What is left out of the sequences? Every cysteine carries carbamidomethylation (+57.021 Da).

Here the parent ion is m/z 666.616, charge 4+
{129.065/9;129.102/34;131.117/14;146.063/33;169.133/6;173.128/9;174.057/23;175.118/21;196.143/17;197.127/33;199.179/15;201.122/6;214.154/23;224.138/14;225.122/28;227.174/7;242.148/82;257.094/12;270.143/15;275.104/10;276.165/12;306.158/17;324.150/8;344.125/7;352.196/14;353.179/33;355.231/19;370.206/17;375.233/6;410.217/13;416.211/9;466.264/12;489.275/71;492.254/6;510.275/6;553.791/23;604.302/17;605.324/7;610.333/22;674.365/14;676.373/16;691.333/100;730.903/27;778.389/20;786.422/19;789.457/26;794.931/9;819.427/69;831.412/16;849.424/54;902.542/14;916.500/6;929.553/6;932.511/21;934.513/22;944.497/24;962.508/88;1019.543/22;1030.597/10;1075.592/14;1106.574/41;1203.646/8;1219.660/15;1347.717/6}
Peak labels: [(146.06, "a1"), (173.13, "int IS-CO"), (174.06, "b1"), (175.12, "y1"), (199.18, "int LI-CO"), (201.12, "int IS"), (214.15, "int IQ-CO"), (227.17, "int LI"), (242.15, "int IQ"), (257.09, "b2-H2O"), (275.10, "b2"), (276.17, "y2"), (324.15, "b5-H2O^2+"), (344.13, "b3-H2O"), (355.23, "int LIQ"), (370.21, "int QLQ"), (375.23, "y3"), (410.22, "y7^2+"), (416.21, "b7-H2O^2+"), (489.28, "y4"), (492.25, "int TSFR"), (510.28, "y9^2+"), (553.79, "y10^2+"), (604.30, "y5"), (610.33, "y11^2+"), (674.37, "y12^2+"), (691.33, "y6"), (730.90, "y13^2+"), (778.39, "b6"), (786.42, "y14-NH3^2+"), (794.93, "y14^2+"), (819.43, "y7"), (831.41, "b7-H2O"), (849.42, "b7"), (932.51, "y8"), (934.51, "a8"), (944.50, "b8-H2O"), (962.51, "b8"), (1019.54, "y9"), (1075.59, "b9"), (1106.57, "y10"), (1203.65, "b10"), (1219.66, "y11"), (1347.72, "y12")]
Peptide candidates:
1. [Acetyl]-MTSFRLALIQLQISSIKSDNVTR [99%]
Theoretical neutral mass: 2662.4476 Da
Bonds covered: 19 of 22
From protein: Omega-amidase NIT2 (NIT2, Q9NQR4)
Order not shown by the fragments: S3-L6

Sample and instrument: The material is from Homo sapiens. Digestion protease: trypsin. Fragmentation used: HCD.